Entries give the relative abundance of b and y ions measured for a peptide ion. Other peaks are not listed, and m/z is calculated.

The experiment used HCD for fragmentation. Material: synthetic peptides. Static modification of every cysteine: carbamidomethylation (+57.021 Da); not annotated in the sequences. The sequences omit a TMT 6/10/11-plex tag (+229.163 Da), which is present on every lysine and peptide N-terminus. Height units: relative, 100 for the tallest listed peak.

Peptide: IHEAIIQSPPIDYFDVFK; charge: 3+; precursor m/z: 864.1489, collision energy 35
240.660   4 [b2^2+], 305.182   26 [b3^2+], 340.700   88 [b4^2+], 343.254   18 [b1], 376.276   53 [y1],
397.242   37 [b5^2+], 453.784   9 [b6^2+], 480.313   20 [b2], 517.813   7 [b7^2+], 523.344   61 [y2],
561.329   6 [b8^2+], 609.356   37 [b3], 609.856   3 [b9^2+], 622.413   51 [y3], 680.393   96 [b4],
686.871   4 [y9^2+], 735.398   53 [y10^2+], 737.440   46 [y4], 772.438   2 [b12^2+], 793.477   100 [b5],
884.508   36 [y5], 906.561   50 [b6], 1034.620   32 [b7], 1047.571   30 [y6], 1121.652   16 [b8],
1162.598   31 [y7], 1275.682   8 [y8], 1372.735   31 [y9], 1469.788   18 [y10], 1556.820   6 [y11]

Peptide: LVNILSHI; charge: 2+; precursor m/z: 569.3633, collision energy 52
269.161   13 [y2], 343.254   49 [b1], 356.193   2 [y3], 442.323   40 [b2], 556.366   100 [b3],
669.450   16 [b4], 782.534   3 [b5]

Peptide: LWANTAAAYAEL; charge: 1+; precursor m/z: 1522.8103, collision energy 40
343.254   100 [b1], 529.334   54 [b2], 600.371   36 [b3], 714.414   38 [b4], 815.461   21 [b5],
886.498   21 [b6], 957.536   12 [b7]

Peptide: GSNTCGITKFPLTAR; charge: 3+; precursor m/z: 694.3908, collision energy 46
175.119   100 [y1], 246.156   19 [y2], 287.192   27 [b1], 347.204   13 [y3], 374.224   30 [b2],
488.267   56 [b3], 557.341   53 [y5], 581.861   3 [y8^2+], 589.314   29 [b4], 689.382   20 [b9^2+],
704.409   21 [y6], 746.929   2 [y11^2+], 762.916   6 [b10^2+], 806.366   60 [b6], 854.474   2 [y13^2+],
919.451   18 [b7], 1020.498   13 [b8], 1061.667   4 [y7], 1162.715   9 [y8], 1332.820   4 [y10],
1492.851   2 [y11]